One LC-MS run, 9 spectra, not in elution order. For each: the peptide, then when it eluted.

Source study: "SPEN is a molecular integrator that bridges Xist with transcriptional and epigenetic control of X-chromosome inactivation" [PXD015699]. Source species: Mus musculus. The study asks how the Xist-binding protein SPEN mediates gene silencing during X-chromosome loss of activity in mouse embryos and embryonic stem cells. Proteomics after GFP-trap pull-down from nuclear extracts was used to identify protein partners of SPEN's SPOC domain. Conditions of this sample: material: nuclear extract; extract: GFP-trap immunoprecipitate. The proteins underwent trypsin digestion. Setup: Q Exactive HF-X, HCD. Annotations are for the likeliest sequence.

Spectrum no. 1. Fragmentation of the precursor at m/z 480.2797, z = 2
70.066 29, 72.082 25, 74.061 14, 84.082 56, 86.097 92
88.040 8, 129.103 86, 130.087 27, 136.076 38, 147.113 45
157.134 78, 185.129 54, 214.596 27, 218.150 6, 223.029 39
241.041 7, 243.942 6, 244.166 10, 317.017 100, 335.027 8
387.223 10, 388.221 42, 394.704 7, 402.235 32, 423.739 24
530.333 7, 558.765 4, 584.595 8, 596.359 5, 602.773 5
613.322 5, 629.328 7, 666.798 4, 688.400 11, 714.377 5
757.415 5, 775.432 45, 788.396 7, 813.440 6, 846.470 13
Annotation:
147.113 → y1
218.150 → y2
402.235 → y4
530.333 → y5
688.400 → y7
775.432 → y8
388.221 → y8 2+
846.470 → y9
423.739 → y9 2+
185.129 → b2
129.103 → y1-H2O
130.087 → y1-NH3
757.415 → y8-H2O
157.134 → a2
244.166 → a3
70.066 → P immonium
74.061 → T immonium
84.082 → K-NH3 immonium
86.097 → L/I immonium
Proposed peptides:
1. LASGTKPSAK (0.99)
RT: 15.6 min

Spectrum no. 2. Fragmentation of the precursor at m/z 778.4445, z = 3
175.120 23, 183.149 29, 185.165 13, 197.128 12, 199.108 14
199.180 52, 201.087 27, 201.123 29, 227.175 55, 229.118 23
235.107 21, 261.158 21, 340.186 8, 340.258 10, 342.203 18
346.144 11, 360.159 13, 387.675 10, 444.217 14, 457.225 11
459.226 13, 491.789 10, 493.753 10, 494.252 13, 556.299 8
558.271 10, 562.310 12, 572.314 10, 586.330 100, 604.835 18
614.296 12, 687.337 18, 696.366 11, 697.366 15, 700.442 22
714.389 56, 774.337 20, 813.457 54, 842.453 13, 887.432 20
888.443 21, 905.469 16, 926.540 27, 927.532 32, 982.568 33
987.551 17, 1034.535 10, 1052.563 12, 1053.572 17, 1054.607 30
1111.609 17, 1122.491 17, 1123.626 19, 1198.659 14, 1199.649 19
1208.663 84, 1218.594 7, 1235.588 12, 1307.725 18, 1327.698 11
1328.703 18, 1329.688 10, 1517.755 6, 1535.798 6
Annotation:
261.158 → y2
700.442 → y6
982.568 → y9
491.789 → y9 2+
1111.609 → y10
556.299 → y10 2+
1208.663 → y11
604.835 → y11 2+
1307.725 → y12
227.175 → b2
340.258 → b3
586.330 → b5
927.532 → b8
342.203 → y6-NH3 2+
199.180 → a2
346.144 → int. MDV
360.159 → int. IMD
459.226 → int. IMDV
Proposed peptides:
1. ILIMDVIEVVPEPGQPLTKNK (0.99)
RT: 85.3 min

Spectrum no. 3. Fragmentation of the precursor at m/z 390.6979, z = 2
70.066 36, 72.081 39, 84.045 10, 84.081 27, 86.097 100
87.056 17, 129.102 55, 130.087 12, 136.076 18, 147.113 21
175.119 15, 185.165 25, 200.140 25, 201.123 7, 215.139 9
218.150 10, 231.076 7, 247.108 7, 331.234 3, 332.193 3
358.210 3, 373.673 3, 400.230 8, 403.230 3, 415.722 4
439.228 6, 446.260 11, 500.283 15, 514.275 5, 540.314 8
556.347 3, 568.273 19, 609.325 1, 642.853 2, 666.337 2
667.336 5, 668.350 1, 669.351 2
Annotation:
147.113 → y1
218.150 → y2
331.234 → y3
446.260 → y4
609.325 → y5
129.102 → y1-H2O
130.087 → y1-NH3
200.140 → y2-H2O
201.123 → y2-NH3
87.056 → a1
84.081 → K-NH3 immonium
86.097 → L/I immonium
136.076 → Y immonium
Proposed peptides:
1. NGYDLAK (0.99)
RT: 27.1 min

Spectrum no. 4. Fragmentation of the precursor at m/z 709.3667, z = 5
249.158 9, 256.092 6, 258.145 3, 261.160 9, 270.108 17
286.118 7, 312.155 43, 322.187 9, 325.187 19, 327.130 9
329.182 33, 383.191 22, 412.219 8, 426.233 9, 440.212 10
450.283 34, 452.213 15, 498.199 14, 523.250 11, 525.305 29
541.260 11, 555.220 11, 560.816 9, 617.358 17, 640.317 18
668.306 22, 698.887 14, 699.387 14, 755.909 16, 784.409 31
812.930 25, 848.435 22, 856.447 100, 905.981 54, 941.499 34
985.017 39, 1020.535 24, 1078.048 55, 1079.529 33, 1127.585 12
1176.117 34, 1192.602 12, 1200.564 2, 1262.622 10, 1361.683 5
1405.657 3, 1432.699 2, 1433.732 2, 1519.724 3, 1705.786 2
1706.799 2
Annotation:
450.283 → y3
560.816 → y9 2+
617.358 → y10 2+
698.887 → y11 2+
755.909 → y12 2+
812.930 → y13 2+
856.447 → y14 2+
905.981 → y15 2+
941.499 → y16 2+
985.017 → y17 2+
1020.535 → y18 2+
1078.048 → y19 2+
1127.585 → y20 2+
1176.117 → y21 2+
784.409 → y21 3+
329.182 → b3
426.233 → b4
525.305 → b5
1079.529 → b11
1192.602 → b12
312.155 → b3-NH3
258.145 → int. SAV
270.108 → int. GPD
325.187 → int. VQP
327.130 → int. GPDG
383.191 → int. PDGL
498.199 → int. PMGPD
541.260 → int. PVDASA
555.220 → int. PMGPDG
699.387 → y11 2+ 13C
Proposed peptides:
1. TVQPVPMGPDGLPVDASAVSNNYIQTLGRDFRK (0.99)
RT: 81.4 min

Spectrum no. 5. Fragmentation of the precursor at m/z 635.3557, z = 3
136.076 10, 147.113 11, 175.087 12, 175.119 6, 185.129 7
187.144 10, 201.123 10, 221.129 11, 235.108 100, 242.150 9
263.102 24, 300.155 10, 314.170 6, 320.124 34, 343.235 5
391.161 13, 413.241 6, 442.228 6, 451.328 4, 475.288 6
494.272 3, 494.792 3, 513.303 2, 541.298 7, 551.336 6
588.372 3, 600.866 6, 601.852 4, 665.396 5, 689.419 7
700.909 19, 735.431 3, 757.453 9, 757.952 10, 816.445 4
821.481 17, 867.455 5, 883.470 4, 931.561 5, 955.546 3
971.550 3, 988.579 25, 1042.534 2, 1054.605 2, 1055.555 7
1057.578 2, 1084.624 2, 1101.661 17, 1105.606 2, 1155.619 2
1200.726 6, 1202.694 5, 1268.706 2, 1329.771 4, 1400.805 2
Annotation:
147.113 → y1
475.288 → y4
588.372 → y5
689.419 → y6
931.561 → y8
988.579 → y9
494.792 → y9 2+
1101.661 → y10
551.336 → y10 2+
1200.726 → y11
600.866 → y11 2+
1329.771 → y12
665.396 → y12 2+
1400.805 → y13
700.909 → y13 2+
757.453 → y14 2+
821.481 → y16 2+
263.102 → b2
320.124 → b3
391.161 → b4
971.550 → y9-NH3
235.108 → a2
185.129 → int. AI
242.150 → int. GAI
300.155 → int. AEV
314.170 → int. IAE
343.235 → int. KTL
413.241 → int. IAEV
757.952 → y14 2+ 13C
Proposed peptides:
1. DFGAIAEVIGNKTLTQVK (0.99)
RT: 78.1 min

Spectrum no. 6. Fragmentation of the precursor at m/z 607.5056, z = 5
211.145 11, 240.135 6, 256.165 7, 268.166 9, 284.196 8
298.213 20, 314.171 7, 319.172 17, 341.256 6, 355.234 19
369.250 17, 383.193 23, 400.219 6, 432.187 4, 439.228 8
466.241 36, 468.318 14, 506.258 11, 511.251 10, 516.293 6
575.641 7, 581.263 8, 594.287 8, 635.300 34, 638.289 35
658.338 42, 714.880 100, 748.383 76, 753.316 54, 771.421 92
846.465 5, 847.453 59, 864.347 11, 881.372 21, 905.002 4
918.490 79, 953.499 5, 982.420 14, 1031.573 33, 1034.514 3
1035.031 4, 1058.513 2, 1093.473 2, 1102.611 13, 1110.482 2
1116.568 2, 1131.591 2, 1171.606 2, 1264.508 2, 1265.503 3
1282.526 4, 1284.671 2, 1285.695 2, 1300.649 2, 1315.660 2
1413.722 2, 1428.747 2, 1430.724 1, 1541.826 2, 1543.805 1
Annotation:
319.172 → y3
466.241 → y4
581.263 → y5
638.289 → y6
753.316 → y7
881.372 → y8
982.420 → y9
1110.482 → y10
1282.526 → y12
1315.660 → b11
658.338 → b11 2+
439.228 → b11 3+
1428.747 → b12
714.880 → b12 2+
1541.826 → b13
771.421 → b13 2+
905.002 → b16 2+
864.347 → y8-NH3
432.187 → y8-H2O 2+
1264.508 → y12-H2O
1265.503 → y12-NH3
240.135 → b2-H2O
953.499 → b17-H2O 2+
211.145 → int. LP
268.166 → int. PLG
383.193 → int. PLGD
511.251 → int. PLGDQ
Proposed peptides:
1. KEKEVIMRADDLLPLGDQTQDGDFGSR (0.99)
Probably mixed in: IAIAVLEETTR/2 at m/z 608.35, with b3 298.213, b4 369.250, b5 468.318, y4 506.258, y5 635.300, y6 748.383, y7 847.453, y8 918.490, y9 1031.573, y10 1102.611
RT: 61.5 min

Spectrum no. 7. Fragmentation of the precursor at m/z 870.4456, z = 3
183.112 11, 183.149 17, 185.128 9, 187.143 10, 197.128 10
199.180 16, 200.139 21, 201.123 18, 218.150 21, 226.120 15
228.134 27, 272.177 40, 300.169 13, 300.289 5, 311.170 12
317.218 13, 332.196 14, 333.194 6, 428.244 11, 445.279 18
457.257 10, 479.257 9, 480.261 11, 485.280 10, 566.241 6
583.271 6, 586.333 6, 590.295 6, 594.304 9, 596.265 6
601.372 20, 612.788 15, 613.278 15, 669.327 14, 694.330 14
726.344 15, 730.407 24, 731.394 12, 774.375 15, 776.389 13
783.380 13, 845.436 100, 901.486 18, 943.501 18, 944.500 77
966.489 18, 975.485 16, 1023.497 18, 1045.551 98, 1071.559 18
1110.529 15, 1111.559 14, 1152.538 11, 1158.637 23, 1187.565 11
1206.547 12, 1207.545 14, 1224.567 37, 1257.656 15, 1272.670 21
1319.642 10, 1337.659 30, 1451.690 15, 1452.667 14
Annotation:
218.150 → y2
317.218 → y3
445.279 → y4
601.372 → y6
730.407 → y7
845.436 → y8
944.500 → y9
1045.551 → y10
1158.637 → y11
1272.670 → y12
300.169 → b2
694.330 → b5
1023.497 → b8
1110.529 → b9
1224.567 → b10
612.788 → b10 2+
1337.659 → b11
669.327 → b11 2+
1451.690 → b12
726.344 → b12 2+
200.139 → y2-H2O
201.123 → y2-NH3
428.244 → y4-NH3
1206.547 → b10-H2O
1207.545 → b10-NH3
1319.642 → b11-H2O
774.375 → b13-NH3 2+
1187.565 → b21-H2O 2+
272.177 → a2
228.134 → int. NL
Proposed peptides:
1. WIQEHLTDSNLNLTVDEGVQVAK (0.99)
RT: 69.9 min

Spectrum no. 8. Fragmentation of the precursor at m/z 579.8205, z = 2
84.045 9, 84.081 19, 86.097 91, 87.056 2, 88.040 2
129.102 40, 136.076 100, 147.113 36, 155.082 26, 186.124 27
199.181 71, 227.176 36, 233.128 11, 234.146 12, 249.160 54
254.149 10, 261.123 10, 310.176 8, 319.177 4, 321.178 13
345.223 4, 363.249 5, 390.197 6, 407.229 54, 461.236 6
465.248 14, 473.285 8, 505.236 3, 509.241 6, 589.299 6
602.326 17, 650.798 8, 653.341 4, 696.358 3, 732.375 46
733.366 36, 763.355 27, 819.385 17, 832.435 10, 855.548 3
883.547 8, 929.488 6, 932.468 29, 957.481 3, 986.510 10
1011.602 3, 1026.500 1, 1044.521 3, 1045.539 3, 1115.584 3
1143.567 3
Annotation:
147.113 → y1
390.197 → y3
461.236 → y4
589.299 → y5
819.385 → y7
932.468 → y8
227.176 → b2
129.102 → y1-H2O
199.181 → a2
84.045 → E-H2O immonium
84.081 → K-NH3 immonium
86.097 → L/I immonium
87.056 → N immonium
Proposed peptides:
1. IILTEQANEK (0.99)
RT: 36.1 min

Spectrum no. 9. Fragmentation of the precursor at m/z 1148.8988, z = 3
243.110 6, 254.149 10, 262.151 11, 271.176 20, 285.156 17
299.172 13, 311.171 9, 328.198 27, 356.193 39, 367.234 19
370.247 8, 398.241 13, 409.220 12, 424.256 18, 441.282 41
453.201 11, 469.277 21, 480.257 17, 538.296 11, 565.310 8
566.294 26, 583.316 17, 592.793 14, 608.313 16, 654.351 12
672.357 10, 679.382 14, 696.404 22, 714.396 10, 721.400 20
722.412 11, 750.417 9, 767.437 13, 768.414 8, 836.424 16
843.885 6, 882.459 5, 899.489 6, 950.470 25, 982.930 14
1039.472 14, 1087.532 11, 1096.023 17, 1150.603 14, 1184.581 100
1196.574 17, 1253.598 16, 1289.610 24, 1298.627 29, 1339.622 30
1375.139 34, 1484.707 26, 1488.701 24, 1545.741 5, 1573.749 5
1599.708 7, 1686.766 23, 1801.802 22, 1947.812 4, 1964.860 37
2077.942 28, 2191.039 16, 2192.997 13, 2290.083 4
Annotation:
262.151 → y2
409.220 → y3
480.257 → y4
608.313 → y5
721.400 → y6
836.424 → y7
950.470 → y8
1087.532 → y9
1184.581 → y10
592.793 → y10 2+
1298.627 → y11
1484.707 → y12
1599.708 → y13
1686.766 → y14
843.885 → y14 2+
1801.802 → y15
1964.860 → y16
982.930 → y16 2+
2077.942 → y17
1039.472 → y17 2+
2191.039 → y18
1096.023 → y18 2+
2290.083 → y19
1253.598 → y21 2+
1339.622 → y23 2+
1375.139 → y24 2+
1488.701 → y26 2+
1573.749 → y28 2+
299.172 → b4
356.193 → b5
469.277 → b6
583.316 → b7
696.404 → b8
767.437 → b9
1947.812 → y16-NH3
565.310 → b7-H2O
566.294 → b7-NH3
679.382 → b8-NH3
750.417 → b9-NH3
271.176 → a4
328.198 → a5
441.282 → a6
285.156 → int. GIN
398.241 → int. LGIN
Proposed peptides:
1. AGGLGINLATADTVIIYDSDWNPHNDIQAFSR (0.99)
RT: 92.9 min